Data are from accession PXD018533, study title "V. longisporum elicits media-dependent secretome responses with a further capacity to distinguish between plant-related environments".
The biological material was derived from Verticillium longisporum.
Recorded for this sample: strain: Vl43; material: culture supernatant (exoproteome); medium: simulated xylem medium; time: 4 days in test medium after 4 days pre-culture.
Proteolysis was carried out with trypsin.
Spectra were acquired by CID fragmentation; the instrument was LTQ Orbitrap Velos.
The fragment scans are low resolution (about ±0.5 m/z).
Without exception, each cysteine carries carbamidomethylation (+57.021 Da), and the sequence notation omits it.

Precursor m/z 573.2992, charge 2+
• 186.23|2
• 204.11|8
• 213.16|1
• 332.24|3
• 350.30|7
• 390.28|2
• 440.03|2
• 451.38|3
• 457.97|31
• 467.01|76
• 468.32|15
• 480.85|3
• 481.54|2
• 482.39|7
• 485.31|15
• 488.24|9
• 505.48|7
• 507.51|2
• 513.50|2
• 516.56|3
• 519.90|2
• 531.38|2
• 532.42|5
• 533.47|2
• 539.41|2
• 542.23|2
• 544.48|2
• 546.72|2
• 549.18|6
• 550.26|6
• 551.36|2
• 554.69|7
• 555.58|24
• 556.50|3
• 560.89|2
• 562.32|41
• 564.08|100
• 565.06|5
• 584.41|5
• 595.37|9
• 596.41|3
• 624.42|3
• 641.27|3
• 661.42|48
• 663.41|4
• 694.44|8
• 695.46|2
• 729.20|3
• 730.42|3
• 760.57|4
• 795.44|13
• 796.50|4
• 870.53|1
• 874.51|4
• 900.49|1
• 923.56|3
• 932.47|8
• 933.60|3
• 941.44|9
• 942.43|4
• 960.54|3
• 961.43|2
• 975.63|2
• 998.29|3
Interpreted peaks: y3 +NTR (390.28), y5 +GD (562.32), y6 +V (661.42), y7 +V (760.57), y8 +N (874.51), b5 (485.31), b6 +V (584.41), b7 +G (641.27), b9 +DN (870.53), b5-17 (468.32), b7-17 (624.42), y4-17 or y9^2 (488.24), p-18^2 (564.08)
Ranked matches:
1) GITNVVGDNTR 99%
Modified residues: none; Calculated monoisotopic mass: 1144.5836 Da; Mass error: +0.2 ppm; Share of listed intensity explained: 44%; Backbone bonds with an ion: 7 of 10; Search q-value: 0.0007